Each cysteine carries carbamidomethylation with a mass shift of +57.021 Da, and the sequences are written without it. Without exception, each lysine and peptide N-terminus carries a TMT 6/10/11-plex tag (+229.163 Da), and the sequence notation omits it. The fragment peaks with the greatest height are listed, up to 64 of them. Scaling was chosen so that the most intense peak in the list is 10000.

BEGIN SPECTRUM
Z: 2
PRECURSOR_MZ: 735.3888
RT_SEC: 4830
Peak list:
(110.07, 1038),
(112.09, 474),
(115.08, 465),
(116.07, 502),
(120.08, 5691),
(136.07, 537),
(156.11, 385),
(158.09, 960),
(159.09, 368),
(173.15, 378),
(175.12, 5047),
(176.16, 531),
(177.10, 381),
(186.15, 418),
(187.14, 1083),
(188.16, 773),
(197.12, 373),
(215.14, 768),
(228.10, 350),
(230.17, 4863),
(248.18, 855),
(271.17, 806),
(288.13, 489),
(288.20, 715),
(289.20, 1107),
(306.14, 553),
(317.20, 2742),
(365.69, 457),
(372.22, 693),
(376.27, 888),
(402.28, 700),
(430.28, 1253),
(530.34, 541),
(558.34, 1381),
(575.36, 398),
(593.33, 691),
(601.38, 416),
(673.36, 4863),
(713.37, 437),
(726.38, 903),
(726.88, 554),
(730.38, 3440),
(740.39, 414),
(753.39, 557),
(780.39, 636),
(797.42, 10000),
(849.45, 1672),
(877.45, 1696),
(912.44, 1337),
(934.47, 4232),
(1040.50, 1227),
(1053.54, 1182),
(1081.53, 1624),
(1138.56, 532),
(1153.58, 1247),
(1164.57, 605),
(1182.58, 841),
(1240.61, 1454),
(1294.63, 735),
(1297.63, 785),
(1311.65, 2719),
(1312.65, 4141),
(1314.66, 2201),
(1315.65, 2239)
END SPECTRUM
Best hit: SLQDGFGFTLR (near certain)
Chemical formula: C64[13C]4H105N16[15N]O19 | Share of listed intensity explained: 73% | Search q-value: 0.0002 | Precursor neutral mass: 1468.763 Da | Order taken from the database: none
Fragment annotation:
ion	m/z
y1+	175.12
y2+	288.20
y5+	593.33
y6+	740.39
y7+	797.42
y8+	912.44
y9+	1040.50
y10+	1153.58
b1+	317.20
b2+	430.28
b3+	558.34
b4+	673.36
b5+	730.38
b6+	877.45
b7+	934.47
b8+	1081.53
b9+	1182.58
y1-NH3+	158.09
y2-NH3+	271.17
y3-NH3+	372.22
y7-NH3+	780.39
b9-H2O+	1164.57
a1+	289.20
a2+	402.28
a3+	530.34
a6+	849.45
a8+	1053.54
precursor-H2O++	726.38
precursor-NH3++	726.88
internal-TL-CO	187.14
internal-TL-H2O	197.12
internal-TL	215.14
internal-GFT-H2O	288.13
internal-GFT	306.14
imm. R-NH3	112.09
imm. F	120.08
cleaved tag	230.17

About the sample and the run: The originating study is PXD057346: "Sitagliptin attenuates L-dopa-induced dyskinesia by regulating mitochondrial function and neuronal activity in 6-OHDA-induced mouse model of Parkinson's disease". Species sampled: Mus musculus. Sample details: run type: fraction series; material: striatum; mixed conditions: vehicle + L-dopa and sitagliptin + L-dopa; fraction: fraction 11. Peptides were generated by digestion with trypsin. Data were collected with HCD fragmentation on Orbitrap Exploris 240.